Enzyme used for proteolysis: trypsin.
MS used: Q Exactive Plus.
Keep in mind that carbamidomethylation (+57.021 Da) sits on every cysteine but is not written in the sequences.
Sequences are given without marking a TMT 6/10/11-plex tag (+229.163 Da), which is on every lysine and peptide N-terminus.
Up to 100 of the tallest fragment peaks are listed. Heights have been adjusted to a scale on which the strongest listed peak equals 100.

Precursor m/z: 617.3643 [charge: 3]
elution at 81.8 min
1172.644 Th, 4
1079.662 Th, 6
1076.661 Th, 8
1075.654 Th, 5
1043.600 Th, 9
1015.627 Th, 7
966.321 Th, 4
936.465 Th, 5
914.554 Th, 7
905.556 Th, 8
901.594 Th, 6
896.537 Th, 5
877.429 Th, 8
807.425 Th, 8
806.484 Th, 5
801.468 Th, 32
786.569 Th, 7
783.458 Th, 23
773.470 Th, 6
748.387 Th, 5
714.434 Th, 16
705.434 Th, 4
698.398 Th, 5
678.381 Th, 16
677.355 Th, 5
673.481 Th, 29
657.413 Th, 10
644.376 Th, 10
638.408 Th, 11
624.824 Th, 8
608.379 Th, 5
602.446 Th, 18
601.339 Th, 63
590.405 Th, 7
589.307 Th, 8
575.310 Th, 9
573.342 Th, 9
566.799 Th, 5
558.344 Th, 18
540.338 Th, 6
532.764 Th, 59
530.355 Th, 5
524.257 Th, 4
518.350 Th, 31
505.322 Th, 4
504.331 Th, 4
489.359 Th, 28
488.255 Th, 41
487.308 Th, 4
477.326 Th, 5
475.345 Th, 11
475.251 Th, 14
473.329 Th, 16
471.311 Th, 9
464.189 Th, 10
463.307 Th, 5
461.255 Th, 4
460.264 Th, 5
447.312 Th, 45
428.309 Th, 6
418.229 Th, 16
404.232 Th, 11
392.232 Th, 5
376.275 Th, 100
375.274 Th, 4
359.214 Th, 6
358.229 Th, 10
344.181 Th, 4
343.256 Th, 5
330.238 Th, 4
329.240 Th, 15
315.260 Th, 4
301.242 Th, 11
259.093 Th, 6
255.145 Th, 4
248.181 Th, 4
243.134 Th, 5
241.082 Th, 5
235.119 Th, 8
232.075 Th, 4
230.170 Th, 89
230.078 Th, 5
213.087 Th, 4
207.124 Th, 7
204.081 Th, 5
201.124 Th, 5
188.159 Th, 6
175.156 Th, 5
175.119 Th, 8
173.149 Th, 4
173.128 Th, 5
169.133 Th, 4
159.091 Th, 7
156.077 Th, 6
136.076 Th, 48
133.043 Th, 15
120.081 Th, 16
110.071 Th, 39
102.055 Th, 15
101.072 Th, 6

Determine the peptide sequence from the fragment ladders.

Precursor m/z 617.3643, charge 3+, neutral mass 1849.071 Da.

Here is the y series, read from the C-terminus and starting from water plus a proton (19.018):
y1 376.275: +357.257 = K(+229.16)
y2 489.359: +113.084 = L/I
y3 602.446: +113.087 = L/I
y4 673.481: +71.035 = A
y5 786.569: +113.088 = L/I
y6 901.594: +115.025 = D
y7 1015.627: +114.033 = N
The last y ion falls 834.45 short of MH+, which corresponds to a gap that this step does not resolve

The b series is read from the N-terminus and starts from a proton (1.007):
b1 359.214: +358.207 = E with the terminal +229.16
b2 488.255: +129.041 = E
b3 601.339: +113.084 = L/I
b4 698.398: +97.059 = P

Across the two ladders, b 698.398 to the complement of y 1015.627: 137.06 = H

The peptide that matches is EEIPHNDIALLK, with a calculated mass of 1849.071 Da. The steps do not tell L from I, so the letters chosen there are not shown by the ladders.

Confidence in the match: confident
Fragment ions: {"imm E": 102.06, "imm H": 110.07, "cleaved tag": 230.17, "b_1": 359.21, "y_1": 376.28, "b_5^2": 418.23, "a_2": 460.26, "internal PHND": 464.19, "b_6^2": 475.25, "b_2": 488.26, "y_2": 489.36, "b_7^2": 532.76, "a_3": 573.34, "b_8^2": 589.31, "b_3": 601.34, "y_3": 602.45, "b_9^2": 624.82, "y_4": 673.48, "b_4": 698.40, "y_5": 786.57, "y_6": 901.59, "y_7": 1015.63}